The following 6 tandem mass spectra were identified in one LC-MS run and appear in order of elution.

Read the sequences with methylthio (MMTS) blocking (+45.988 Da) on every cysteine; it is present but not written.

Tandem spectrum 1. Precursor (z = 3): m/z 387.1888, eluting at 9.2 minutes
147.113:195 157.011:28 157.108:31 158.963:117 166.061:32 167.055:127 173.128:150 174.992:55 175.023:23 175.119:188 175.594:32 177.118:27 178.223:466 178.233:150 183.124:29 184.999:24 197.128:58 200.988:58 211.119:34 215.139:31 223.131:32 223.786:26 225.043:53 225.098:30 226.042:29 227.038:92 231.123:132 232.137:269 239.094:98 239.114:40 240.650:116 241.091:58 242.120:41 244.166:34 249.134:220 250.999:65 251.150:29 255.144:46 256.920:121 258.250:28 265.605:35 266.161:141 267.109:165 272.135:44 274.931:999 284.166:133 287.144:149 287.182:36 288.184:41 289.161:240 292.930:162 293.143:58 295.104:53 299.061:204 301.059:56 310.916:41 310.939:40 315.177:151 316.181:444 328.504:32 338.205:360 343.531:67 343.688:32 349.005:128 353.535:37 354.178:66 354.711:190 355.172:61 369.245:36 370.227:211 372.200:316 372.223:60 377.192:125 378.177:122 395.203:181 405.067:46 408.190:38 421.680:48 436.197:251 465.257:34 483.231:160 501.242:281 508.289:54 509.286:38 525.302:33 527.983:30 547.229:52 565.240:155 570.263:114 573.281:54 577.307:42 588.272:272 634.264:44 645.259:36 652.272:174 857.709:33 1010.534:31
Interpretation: KHEISEM[+15.9949]NR 99%
Mods: oxidation on M7
Precursor error: -0.5 ppm
Bonds covered: 7 of 8
Neutral mass: 1158.545 Da
Residues the ladder does not order: K1-H2
Peak labels:
175.119: y1
289.161: y2
436.197: y3
565.240: y4
652.272: y5
266.161: b2
395.203: b3
508.289: b4
157.108: y1-H2O
272.135: y2-NH3
372.200: y3-CH4SO
501.242: y4-CH4SO
547.229: y4-H2O
588.272: y5-CH4SO
634.264: y5-H2O
249.134: b2-NH3
377.192: b3-H2O
378.177: b3-NH3
577.307: b5-H2O

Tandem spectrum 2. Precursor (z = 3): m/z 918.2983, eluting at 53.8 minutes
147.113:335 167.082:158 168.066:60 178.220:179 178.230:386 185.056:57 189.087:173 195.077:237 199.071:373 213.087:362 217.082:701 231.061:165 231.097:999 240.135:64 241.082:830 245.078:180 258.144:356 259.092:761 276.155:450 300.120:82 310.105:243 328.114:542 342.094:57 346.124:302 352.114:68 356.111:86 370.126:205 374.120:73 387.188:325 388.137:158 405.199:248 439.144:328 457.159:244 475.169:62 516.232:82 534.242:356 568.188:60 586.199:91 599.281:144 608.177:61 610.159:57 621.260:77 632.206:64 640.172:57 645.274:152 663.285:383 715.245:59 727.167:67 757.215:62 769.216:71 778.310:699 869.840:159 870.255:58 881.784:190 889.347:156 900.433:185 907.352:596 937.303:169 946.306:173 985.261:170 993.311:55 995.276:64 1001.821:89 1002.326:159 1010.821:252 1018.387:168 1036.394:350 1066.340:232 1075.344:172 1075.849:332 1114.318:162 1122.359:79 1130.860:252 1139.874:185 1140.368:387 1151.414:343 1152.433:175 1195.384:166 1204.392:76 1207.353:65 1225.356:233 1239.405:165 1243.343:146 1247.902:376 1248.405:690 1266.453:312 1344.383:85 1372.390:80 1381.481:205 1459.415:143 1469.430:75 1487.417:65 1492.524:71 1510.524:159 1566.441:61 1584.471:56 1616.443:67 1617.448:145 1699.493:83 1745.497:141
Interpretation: EESEEEEEDDEDDDEEDEEEEK with a sodium ion in place of a proton (+21.982 Da); the site is not settled 90%
Neutral mass: 2751.873 Da
Peak labels:
147.113: y1
276.155: y2
405.199: y3
534.242: y4
663.285: y5
778.310: y6
907.352: y7
1036.394: y8
1151.414: y9
1266.453: y10
1381.481: y11
1510.524: y12
881.784: y14 2+
946.306: y15 2+
1010.821: y16 2+
1075.344: y17 2+
1139.874: y18 2+
1204.392: y19 2+
1247.902: y20 2+
259.092: b2
346.124: b3
475.169: b4
258.144: y2-H2O
387.188: y3-H2O
516.232: y4-H2O
645.274: y5-H2O
889.347: y7-H2O
1018.387: y8-H2O
1492.524: y12-H2O
937.303: y15-H2O 2+
1001.821: y16-H2O 2+
1002.326: y16-NH3 2+
1066.340: y17-H2O 2+
1130.860: y18-H2O 2+
1195.384: y19-H2O 2+
1239.405: y20-NH3 2+
241.082: b2-H2O
328.114: b3-H2O
457.159: b4-H2O
586.199: b5-H2O
715.245: b6-H2O
1225.356: b10-H2O
1469.430: b12-H2O
1584.471: b13-H2O
1699.493: b14-H2O
231.097: a2
189.087: internal-ES-CO
199.071: internal-ES-H2O
217.082: internal-ES
231.061: internal-DD
245.078: internal-DE
356.111: internal-DEE-H2O
370.126: internal-EEE-H2O
374.120: internal-DEE
388.137: internal-EEE
1075.849: y17 2+ 13C
1140.368: y18 2+ 13C
1248.405: y20 2+ 13C

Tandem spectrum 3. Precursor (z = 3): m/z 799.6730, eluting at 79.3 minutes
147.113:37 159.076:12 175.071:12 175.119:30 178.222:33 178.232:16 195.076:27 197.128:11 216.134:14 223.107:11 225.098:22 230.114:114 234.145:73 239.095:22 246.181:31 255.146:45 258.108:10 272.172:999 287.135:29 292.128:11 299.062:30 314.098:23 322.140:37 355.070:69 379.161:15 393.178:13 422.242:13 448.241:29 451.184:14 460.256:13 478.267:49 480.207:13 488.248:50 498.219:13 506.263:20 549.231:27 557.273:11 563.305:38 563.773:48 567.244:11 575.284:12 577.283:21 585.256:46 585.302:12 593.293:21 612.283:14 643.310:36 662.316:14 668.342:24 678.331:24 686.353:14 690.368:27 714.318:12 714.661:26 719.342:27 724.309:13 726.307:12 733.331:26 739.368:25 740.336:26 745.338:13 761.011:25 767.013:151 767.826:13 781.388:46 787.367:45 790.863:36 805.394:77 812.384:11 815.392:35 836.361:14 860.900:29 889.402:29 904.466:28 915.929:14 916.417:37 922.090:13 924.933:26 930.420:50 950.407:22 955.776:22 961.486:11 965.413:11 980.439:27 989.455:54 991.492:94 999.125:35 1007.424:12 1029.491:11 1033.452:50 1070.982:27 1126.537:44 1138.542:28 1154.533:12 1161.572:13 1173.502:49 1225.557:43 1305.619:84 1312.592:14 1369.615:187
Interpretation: TGYEQFHSGPS[+79.9663]PVDHDSLESK 95%
Mods: phosphorylation on S11
Precursor error: +0.6 ppm
Bonds covered: 15 of 20
Neutral mass: 2395.997 Da
Residues the ladder does not order: T1-G2, Q5-F6, P10-S11, S17-E19
Peak labels:
147.113: y1
234.145: y2
563.305: y5
678.331: y6
815.392: y7
930.420: y8
1029.491: y9
1126.537: y10
563.773: y10 2+
724.309: y13 2+
767.826: y14 2+
836.361: y15 2+
159.076: b2
322.140: b3
451.184: b4
726.307: b6
950.407: b8
1007.424: b9
216.134: y2-H2O
787.367: y15-H3PO4 2+
860.900: y16-H3PO4 2+
924.933: y17-H3PO4 2+
965.413: y17-NH3 2+
989.455: y18-H3PO4 2+
1070.982: y19-H3PO4 2+
1173.502: b11-H3PO4
1369.615: b13-H3PO4
1033.452: b19-H3PO4 2+
767.013: p-H3PO4 3+

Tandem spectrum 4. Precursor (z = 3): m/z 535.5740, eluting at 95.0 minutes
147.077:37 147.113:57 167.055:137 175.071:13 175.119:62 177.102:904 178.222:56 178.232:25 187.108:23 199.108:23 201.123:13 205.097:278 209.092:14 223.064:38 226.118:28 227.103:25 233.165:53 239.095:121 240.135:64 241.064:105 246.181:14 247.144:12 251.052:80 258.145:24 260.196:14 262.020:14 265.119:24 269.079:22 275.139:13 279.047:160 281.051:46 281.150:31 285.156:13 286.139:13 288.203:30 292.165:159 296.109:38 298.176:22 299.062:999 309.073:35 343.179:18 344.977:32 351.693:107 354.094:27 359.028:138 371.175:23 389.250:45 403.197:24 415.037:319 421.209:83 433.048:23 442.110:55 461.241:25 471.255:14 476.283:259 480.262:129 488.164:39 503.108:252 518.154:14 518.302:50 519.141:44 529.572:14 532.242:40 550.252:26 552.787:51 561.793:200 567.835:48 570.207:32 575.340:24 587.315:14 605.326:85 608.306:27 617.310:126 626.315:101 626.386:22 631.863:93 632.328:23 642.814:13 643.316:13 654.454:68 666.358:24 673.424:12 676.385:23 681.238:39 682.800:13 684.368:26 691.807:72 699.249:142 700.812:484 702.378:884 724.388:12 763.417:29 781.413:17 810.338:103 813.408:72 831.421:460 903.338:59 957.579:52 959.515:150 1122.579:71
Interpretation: GFCEYKEPESTLR 99%
Mods: only the fixed ones
Precursor error: -0.6 ppm
Bonds covered: 11 of 12
Neutral mass: 1603.700 Da
Residues the ladder does not order: G1-F2
Peak labels:
175.119: y1
288.203: y2
389.250: y3
476.283: y4
605.326: y5
702.378: y6
351.693: y6 2+
831.421: y7
959.515: y8
480.262: y8 2+
1122.579: y9
561.793: y9 2+
626.315: y10 2+
700.812: y11 2+
205.097: b2
354.094: b3
903.338: b7
587.315: y5-H2O
684.368: y6-H2O
343.179: y6-NH3 2+
813.408: y7-H2O
471.255: y8-H2O 2+
552.787: y9-H2O 2+
617.310: y10-H2O 2+
691.807: y11-H2O 2+
177.102: a2
529.572: p-H2O 3+
199.108: internal-EP-CO
209.092: internal-EP-H2O
227.103: internal-EP
240.135: internal-KE-H2O
251.052: internal-CE-CO
258.145: internal-KE
279.047: internal-CE
292.165: internal-YK
403.197: internal-EYK-H2O
421.209: internal-EYK
442.110: internal-CEY
550.252: internal-EYKE
570.207: internal-CEYK

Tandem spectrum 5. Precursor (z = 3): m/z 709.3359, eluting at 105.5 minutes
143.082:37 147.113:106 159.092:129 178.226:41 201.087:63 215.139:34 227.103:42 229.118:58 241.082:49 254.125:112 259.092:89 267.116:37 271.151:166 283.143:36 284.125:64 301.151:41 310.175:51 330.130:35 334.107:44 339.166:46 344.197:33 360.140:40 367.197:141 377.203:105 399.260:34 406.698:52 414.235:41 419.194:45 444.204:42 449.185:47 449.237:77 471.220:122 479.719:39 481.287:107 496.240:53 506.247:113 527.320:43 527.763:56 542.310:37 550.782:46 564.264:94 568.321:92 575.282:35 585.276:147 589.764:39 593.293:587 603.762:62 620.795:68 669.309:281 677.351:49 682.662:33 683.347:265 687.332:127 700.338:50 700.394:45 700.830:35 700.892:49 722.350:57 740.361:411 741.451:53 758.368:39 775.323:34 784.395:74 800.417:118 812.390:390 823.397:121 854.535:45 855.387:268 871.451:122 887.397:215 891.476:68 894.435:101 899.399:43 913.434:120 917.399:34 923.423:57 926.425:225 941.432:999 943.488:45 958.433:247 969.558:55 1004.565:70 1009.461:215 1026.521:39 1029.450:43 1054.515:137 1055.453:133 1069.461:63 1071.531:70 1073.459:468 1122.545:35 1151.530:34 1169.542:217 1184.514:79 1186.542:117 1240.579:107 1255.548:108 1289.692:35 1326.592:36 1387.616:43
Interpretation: AKTEEQIAAEEAWYETEK 99%
Mods: none
Precursor error: +0.3 ppm
Bonds covered: 11 of 17
Neutral mass: 2124.986 Da
Residues the ladder does not order: A1-Q6, T16-E17
Peak labels:
147.113: y1
377.203: y3
506.247: y4
669.309: y5
855.387: y6
926.425: y7
1184.514: y9
1255.548: y10
1326.592: y11
687.332: b6
800.417: b7
871.451: b8
1071.531: b10
419.194: y6-H2O 2+
1054.515: b10-NH3
330.130: internal-AEE
360.140: internal-TEE
159.092: W immonium

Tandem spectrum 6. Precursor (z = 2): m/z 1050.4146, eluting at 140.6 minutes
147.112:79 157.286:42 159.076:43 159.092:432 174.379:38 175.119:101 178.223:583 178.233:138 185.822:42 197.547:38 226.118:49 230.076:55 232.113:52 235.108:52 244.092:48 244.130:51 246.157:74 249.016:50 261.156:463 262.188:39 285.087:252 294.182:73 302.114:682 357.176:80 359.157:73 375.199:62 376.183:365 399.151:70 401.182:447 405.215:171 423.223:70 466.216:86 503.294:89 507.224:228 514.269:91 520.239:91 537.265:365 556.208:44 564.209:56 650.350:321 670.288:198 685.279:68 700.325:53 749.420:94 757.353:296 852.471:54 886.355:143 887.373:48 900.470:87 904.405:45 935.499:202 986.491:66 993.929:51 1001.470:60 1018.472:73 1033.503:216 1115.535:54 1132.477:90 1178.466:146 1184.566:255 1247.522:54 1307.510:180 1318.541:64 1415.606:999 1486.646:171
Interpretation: WDFDTQEEYSEYMN[+0.9840]NK 95%
Mods: deamidation on N14
Precursor error: +2.1 ppm
Bonds covered: 10 of 15
Neutral mass: 2098.815 Da
Residues the ladder does not order: W1-D2, F3-D4, T5-Q6, E8-Y9, S10-E11
Peak labels:
147.112: y1
261.156: y2
376.183: y3
507.224: y4
670.288: y5
886.355: y7
1178.466: y9
1307.510: y10
302.114: b2
564.209: b4
244.130: y2-NH3
359.157: y3-NH3
159.092: W immonium

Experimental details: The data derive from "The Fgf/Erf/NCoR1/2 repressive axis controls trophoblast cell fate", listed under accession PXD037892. Sample organism: Mus musculus. Sample details: strain: TSGFP trophoblast stem cell line; material: trophoblast stem cells; genotype: Tbl1x-3xFlag overexpression; treatment: PD0325901; dose: 3 µM; extract: anti-FLAG co-immunoprecipitation of nuclear extract, on-bead digest; method: Orbitrap Fusion Lumos. The proteins had been digested by trypsin. Acquired with HCD fragmentation.